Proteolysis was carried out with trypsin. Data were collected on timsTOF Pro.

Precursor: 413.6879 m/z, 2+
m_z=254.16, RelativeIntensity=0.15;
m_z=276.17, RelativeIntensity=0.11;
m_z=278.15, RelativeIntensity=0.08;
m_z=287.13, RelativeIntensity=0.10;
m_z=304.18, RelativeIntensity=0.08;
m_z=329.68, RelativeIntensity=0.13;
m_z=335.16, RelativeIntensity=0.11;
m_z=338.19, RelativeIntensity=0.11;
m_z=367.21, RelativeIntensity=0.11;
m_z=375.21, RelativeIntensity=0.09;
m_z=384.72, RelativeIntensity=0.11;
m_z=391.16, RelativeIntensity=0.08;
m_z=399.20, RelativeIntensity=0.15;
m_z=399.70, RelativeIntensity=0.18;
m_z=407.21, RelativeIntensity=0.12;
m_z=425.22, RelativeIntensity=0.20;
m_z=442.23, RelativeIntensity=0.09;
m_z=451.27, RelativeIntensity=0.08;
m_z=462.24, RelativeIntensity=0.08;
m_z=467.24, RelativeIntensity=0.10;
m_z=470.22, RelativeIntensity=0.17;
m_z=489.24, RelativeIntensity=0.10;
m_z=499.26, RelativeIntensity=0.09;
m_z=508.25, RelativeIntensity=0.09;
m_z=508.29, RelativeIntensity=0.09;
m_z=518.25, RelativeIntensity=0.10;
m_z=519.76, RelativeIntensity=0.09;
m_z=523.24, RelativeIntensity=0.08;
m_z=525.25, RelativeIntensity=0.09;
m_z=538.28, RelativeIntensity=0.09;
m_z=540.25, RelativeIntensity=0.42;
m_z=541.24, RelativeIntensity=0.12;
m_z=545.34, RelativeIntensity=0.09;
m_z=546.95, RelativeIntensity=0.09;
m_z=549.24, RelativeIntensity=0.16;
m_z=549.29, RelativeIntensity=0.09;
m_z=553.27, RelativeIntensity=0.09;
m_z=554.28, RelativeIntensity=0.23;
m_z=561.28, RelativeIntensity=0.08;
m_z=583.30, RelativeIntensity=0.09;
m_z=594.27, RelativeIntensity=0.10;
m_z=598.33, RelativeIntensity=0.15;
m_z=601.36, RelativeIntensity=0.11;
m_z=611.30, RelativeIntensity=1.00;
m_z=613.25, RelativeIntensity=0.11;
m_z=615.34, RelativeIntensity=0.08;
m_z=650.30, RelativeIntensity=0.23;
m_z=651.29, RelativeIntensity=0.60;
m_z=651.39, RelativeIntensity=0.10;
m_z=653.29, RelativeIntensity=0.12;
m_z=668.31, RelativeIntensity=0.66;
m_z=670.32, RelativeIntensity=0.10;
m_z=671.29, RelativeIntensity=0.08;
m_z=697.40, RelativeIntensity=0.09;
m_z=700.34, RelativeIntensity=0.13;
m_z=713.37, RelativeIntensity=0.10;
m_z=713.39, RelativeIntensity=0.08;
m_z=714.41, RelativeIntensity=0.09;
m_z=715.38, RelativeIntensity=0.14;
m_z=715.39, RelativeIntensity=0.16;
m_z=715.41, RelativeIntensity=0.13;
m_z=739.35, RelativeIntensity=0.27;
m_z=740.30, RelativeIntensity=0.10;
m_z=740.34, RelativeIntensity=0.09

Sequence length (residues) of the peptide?
Residues: 7.

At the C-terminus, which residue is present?
K, that is, lysine.

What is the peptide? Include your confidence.
SAQDFMK
Certainty: good

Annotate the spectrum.
278.15	y2
425.22	y3
540.25	y4
668.31	y5
739.35	y6
287.13	b3
407.21	y3-H2O
650.30	y5-H2O
651.29	y5-NH3
391.16	internal QDF

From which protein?
Small ribosomal subunit protein bS1 (CE91St7_28950, A0A076IRF5), residues 339 to 345 (not unique: other genes encoding it, 1).

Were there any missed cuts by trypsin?
None.

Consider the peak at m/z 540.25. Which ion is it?
It is y4 at m/z 540.25: the last 4 residues (DFMK), charge 1+.